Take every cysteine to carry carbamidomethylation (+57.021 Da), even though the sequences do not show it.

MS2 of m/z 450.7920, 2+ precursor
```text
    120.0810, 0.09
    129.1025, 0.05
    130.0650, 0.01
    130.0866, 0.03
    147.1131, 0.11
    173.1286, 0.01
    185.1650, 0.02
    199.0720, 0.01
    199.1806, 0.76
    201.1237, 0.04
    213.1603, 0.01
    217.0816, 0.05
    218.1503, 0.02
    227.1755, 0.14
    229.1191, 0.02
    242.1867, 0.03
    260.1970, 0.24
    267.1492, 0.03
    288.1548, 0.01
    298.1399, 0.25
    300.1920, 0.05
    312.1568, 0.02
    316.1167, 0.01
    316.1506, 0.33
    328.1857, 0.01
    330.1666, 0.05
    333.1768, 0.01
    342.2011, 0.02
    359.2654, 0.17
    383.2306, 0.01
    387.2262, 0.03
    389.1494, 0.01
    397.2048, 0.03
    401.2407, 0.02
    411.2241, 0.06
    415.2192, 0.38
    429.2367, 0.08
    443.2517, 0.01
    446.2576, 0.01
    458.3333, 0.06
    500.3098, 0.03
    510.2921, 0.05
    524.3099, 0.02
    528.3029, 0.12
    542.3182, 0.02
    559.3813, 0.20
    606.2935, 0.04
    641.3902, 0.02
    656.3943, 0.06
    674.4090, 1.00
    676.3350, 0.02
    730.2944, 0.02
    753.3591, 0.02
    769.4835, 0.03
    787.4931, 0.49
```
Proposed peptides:
1. LLDTVVIK: 99%
Mods: none; Molecular formula: C42H77N9O12; Theoretical neutral mass: 899.5692 Da; Error: +0.3 ppm; Bond coverage: 7 of 7; Observed mass: 899.569 Da
Matched peaks: y6 (674.4090); a2 (199.1806); y7 (787.4931); internal-DTVV (415.2192); internal-DTV (316.1506); internal-DTV-H2O (298.1399); y2 (260.1970); y5 (559.3813); y3 (359.2654); b2 (227.1755); y1 (147.1131); internal-LDTV (429.2367); y4 (458.3333); y6-H2O (656.3943); y1-H2O (129.1025); internal-LDT (330.1666); internal-TVV (300.1920); internal-DT (217.0816); internal-TV (201.1237); y1-NH3 (130.0866); y7-H2O (769.4835); y2-H2O (242.1867); internal-LDT-H2O (312.1568); internal-LD (229.1191); b3 (342.2011); internal-VI-CO (185.1650); b6 (641.3902); b5 (542.3182); b5-H2O (524.3099); internal-DT-H2O (199.0720); internal-TV-CO (173.1286); internal-VI (213.1603); b4 (443.2517)

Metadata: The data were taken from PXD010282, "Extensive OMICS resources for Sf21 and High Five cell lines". Organisms in this study: Spodoptera frugiperda and Trichoplusia ni. Conditions of this sample: strain: High Five; material: cells; extract: tryptic peptides, high pH reversed-phase prefractionated; method: MaxQuant Andromeda peak list, HCD FTMS. The digesting enzyme was trypsin. Note that fragments of known charge are reported as if singly charged.